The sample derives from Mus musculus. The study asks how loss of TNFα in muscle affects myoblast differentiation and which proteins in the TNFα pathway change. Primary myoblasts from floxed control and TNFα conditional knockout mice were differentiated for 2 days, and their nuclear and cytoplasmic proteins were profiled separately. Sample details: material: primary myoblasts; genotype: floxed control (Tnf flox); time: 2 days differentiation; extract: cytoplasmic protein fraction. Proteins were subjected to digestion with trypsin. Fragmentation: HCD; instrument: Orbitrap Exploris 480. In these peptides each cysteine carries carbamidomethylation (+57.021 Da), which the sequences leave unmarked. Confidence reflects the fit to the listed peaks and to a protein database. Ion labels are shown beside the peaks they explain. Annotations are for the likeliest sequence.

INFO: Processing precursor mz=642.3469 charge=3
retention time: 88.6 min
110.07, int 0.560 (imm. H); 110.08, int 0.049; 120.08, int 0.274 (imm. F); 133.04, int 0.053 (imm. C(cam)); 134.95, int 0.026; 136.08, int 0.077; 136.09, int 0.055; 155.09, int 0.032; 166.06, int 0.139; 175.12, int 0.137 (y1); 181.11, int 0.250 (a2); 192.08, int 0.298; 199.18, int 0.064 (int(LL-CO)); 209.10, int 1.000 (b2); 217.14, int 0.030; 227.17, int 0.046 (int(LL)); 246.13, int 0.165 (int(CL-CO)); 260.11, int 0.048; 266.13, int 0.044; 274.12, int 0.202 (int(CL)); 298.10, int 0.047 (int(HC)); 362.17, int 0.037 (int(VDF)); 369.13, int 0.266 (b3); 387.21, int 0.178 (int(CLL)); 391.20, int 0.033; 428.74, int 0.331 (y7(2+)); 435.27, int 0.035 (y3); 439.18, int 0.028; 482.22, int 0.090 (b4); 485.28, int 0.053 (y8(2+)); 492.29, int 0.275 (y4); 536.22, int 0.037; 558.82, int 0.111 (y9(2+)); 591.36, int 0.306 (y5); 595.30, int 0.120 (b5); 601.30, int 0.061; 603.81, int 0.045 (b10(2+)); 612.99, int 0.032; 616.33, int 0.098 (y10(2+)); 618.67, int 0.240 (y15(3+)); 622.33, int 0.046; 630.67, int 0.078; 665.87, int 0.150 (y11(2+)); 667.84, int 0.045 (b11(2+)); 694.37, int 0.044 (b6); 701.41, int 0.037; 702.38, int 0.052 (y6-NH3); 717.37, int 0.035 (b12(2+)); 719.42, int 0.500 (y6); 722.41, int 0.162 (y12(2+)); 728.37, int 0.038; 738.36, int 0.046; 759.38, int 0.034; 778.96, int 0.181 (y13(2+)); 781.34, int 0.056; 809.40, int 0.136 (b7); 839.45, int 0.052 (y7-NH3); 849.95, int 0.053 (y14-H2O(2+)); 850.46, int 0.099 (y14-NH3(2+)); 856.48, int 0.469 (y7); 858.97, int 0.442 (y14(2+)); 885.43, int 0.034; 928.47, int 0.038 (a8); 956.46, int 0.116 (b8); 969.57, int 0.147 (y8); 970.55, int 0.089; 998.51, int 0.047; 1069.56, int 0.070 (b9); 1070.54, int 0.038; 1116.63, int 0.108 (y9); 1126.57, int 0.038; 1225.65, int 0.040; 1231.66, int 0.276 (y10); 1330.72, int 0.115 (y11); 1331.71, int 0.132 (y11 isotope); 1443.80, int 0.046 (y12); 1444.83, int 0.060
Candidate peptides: {"AHCLLVDFLHQVGLFR": 0.99}
Calculated mass: 1924.0142 Da
Mass error: +2.4 ppm
Backbone bonds with an ion: 14 of 15
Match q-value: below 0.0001
Source protein: Nuclear pore complex protein Nup133 (Nup133, Q8R0G9)
Residues: 606-621
Protein's organism: Mus musculus
Precursor neutral mass: 1924.019 Da